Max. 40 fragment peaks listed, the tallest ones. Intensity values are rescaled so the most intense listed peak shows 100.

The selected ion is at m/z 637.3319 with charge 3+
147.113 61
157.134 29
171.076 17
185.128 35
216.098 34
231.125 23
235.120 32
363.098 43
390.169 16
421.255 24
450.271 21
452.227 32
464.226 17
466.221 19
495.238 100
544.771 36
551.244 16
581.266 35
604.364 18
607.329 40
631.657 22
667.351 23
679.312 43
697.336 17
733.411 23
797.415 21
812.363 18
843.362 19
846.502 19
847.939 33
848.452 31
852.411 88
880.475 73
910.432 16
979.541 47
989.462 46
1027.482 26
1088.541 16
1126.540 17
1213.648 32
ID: TNTDKHPHVFEGISSLK [99%]
Formula: C84H132N24O27
Precursor error: +2.4 ppm
Share of listed intensity explained: 40%
Bonds covered: 8 of 16
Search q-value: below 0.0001
Measured neutral mass: 1908.974 Da
Annotated peaks: 147.113 = y1, 216.098 = b2, 466.221 = b8(2+), 604.364 = y6, 607.329 = y11(2+), 631.657 = p-NH3(3+), 667.351 = y12-NH3(2+), 679.312 = b6-H2O, 697.336 = b6, 733.411 = y7, 797.415 = y14(2+), 847.939 = y15(2+), 880.475 = y8, 979.541 = y9, 1213.648 = y11
Apparently also in the isolation window: ALVHGETDGFVK (2+, m/z 636.83): 185.128 = b2, 421.255 = b4, 450.271 = y4, 852.411 = y8, 989.462 = y9, 1027.482 = b10

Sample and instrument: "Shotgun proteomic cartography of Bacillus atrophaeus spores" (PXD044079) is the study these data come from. Organism: Bacillus atrophaeus ATCC 9372. Enzyme used for proteolysis: trypsin. Data acquired on Q Exactive HF.